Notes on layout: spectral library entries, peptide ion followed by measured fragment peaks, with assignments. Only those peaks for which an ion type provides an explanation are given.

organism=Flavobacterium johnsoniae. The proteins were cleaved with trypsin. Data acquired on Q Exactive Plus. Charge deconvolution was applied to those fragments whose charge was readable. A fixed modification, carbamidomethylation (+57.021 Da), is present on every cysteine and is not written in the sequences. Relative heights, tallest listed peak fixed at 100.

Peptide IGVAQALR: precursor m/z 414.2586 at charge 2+
	86.097 100 (immonium L/I)
	72.081 42 (immonium V)
	714.421 31 (y(7))
	558.335 23 (y(5))
	175.118 8 (y(1))
	171.112 8 (b(2))
	487.295 8 (y(4))
	657.401 5 (y(6))
	359.236 4 (y(3))
	143.117 4 (a(2))
	84.045 3 (immonium Q-NH3)
	270.178 2 (b(3))
	158.092 2 (y(1)-NH3)
	101.071 2 (immonium Q)
Confidence: very strong

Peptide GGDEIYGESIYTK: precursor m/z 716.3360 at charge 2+
	960.469 100 (y(8))
	797.403 39 (y(7))
	359.119 30 (b(4))
	230.077 28 (b(3))
	245.077 23 (internal DE)
	411.223 18 (y(3))
	136.076 12 (immonium Y)
	129.102 11 (y(1)-H2O)
	1073.552 10 (y(9))
	147.112 8 (y(1))
	331.123 7 (a(4))
	215.140 7 (internal EI-CO)
	341.106 7 (b(4)-H2O)
	243.132 6 (internal EI)
	611.336 5 (y(5))
	248.159 5 (y(2))
	524.306 4 (y(4))
Confidence: very strong

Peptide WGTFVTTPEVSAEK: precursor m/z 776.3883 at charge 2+
	961.485 100 (y(9))
	759.385 70 (y(7))
	159.091 33 (immonium W)
	120.080 31 (immonium F)
	345.154 26 (b(3))
	326.170 25 (internal PEV)
	147.112 24 (y(1))
	1207.610 21 (y(11))
	129.102 18 (y(1)-H2O)
	860.432 17 (y(8))
	1060.554 15 (y(10))
	434.224 14 (y(4))
	327.143 13 (b(3)-H2O)
	533.294 12 (y(5))
	244.107 12 (b(2))
	130.086 11 (y(1)-NH3)
Confidence: very strong

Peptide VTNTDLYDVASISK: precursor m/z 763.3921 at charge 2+
	136.076 100 (immonium Y)
	882.455 77 (y(8))
	719.392 45 (y(7))
	1211.604 43 (y(11))
	216.097 38 (internal TN)
	995.538 37 (y(9))
	147.112 32 (y(1))
	1110.555 31 (y(10))
	173.128 29 (a(2))
	234.144 27 (y(2))
	434.263 25 (y(4))
	201.124 23 (b(2))
	1325.654 22 (y(12))
	129.102 22 (y(1)-H2O)
	604.366 20 (y(6))
	505.297 19 (y(5))
	315.166 11 (b(3))
	347.227 10 (y(3))
	790.355 8 (b(7)-NH3)
	286.138 8 (internal DVA)
	130.085 7 (y(1)-NH3)
	198.087 6 (internal TN-H2O)
Confidence: very strong

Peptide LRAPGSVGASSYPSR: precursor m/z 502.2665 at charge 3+
	696.331 100 (y(6))
	582.335 81 (b(6))
	738.425 76 (b(8))
	359.203 73 (y(3))
	824.387 67 (y(8))
	609.299 65 (y(5))
	653.408 56 (a(7))
	522.268 44 (y(4))
	136.076 38 (immonium Y)
	564.324 33 (b(6)-H2O)
	681.405 20 (b(7))
	342.176 19 (y(3)-NH3)
	767.367 18 (y(7))
	175.119 16 (y(1))
	806.374 15 (y(8)-H2O)
	554.339 14 (a(6))
	398.203 13 (internal PGSVG)
	809.458 12 (b(9))
	262.149 10 (y(2))
	781.466 9 (a(9))
	282.667 6 (b(6)-H2O(2+))
Confidence: very strong